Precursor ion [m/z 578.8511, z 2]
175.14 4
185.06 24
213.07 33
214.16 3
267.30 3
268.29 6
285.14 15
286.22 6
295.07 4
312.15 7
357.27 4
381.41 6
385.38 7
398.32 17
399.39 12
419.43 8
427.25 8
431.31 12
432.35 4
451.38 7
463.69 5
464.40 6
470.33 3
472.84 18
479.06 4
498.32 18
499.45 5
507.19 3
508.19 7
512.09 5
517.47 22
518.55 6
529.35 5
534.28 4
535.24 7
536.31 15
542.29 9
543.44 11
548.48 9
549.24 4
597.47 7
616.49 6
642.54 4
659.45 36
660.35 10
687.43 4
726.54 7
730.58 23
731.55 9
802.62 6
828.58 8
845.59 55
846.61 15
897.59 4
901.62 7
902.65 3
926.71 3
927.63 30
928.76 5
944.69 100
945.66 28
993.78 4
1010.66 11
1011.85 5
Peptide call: VIVDAVEK[Carbamyl]LK
Confidence: 0.85
Theoretical neutral mass: 1155.6863 Da
Matched intensity: 63%
Stretches of unproven order: none
Marked peaks: a2 185.06, b2 213.07, b3 312.15, b4 427.25, y3 431.31, y3 isotope 432.35, a5 470.33, y8²⁺ 472.84, b5 498.32, b5 isotope 499.45, y9²⁺ 529.35, y4-H2O 542.29, y4-NH3 543.44, b6 597.47, y5 659.45, y5 isotope 660.35, b7 726.54, y6 730.58, y6 isotope 731.55, y7-NH3 828.58, y7 845.59, y7 isotope 846.61, b8 897.59, y8 944.69, y8 isotope 945.66, b9 1010.66, b9 isotope 1011.85

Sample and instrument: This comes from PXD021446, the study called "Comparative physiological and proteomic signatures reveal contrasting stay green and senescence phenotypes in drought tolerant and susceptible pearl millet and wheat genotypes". Organisms in this study: Triticum aestivum and [Pennisetum] glaucum subsp. monodii. Conditions of this sample: extract: total protein, SDS-PAGE pre-fractionated, in-gel tryptic digest. Proteolysis was carried out with trypsin. Peptides were fragmented with CID and the spectra were recorded on LTQ Orbitrap Elite. Expect fragment mass errors of up to 0.5 m/z.